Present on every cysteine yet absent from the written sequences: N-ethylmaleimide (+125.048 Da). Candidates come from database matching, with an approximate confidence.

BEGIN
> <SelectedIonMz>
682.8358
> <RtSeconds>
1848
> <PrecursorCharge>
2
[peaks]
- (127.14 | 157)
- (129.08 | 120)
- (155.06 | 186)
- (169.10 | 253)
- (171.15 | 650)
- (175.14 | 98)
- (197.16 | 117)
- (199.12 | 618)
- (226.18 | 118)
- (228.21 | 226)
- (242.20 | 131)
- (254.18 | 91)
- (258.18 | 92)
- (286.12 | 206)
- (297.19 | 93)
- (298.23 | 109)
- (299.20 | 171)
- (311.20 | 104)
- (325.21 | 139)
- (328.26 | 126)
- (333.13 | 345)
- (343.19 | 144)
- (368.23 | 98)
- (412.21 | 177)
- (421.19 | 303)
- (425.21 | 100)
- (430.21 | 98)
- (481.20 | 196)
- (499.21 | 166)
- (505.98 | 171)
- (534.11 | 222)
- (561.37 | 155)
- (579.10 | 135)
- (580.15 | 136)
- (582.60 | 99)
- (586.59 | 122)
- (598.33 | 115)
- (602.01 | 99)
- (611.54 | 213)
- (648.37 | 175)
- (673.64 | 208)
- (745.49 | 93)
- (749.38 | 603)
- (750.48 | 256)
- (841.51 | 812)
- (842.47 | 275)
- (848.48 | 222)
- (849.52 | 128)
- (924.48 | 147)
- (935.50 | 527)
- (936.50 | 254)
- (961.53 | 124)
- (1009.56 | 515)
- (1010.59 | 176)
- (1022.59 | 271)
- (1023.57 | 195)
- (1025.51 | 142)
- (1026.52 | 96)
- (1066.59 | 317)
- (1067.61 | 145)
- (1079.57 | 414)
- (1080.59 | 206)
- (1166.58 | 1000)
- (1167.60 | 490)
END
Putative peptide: [+26.0157]-TASGSSVTSLDGTR
Est. probability: 80%
Observed mass: 1363.657 Da
Explained peaks:
mz,ion
175.14,y1
333.13,y3
561.37,y5
648.37,y6
749.38,y7
848.48,y8
935.50,y9
1022.59,y10
1079.57,y11
1166.58,y12
199.12,b2
286.12,b3
343.19,b4
430.21,b5
325.21,b4-H2O
412.21,b5-H2O
499.21,b6-H2O
598.33,b7-H2O
171.15,a2
258.18,a3 or y2-H2O
750.48,y7 isotope
849.52,y8 isotope
936.50,y9 isotope
1023.57,y10 isotope
1080.59,y11 isotope
1167.60,y12 isotope

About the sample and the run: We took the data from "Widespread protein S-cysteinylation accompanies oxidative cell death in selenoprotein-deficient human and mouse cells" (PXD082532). The study covers Homo sapiens and Mus musculus. Sample details: extract: in-gel tryptic digest. Enzymatic digestion was performed using trypsin. Fragmentation: HCD; instrument: Orbitrap Fusion Lumos. Fragment m/z values are accurate only to about 0.5.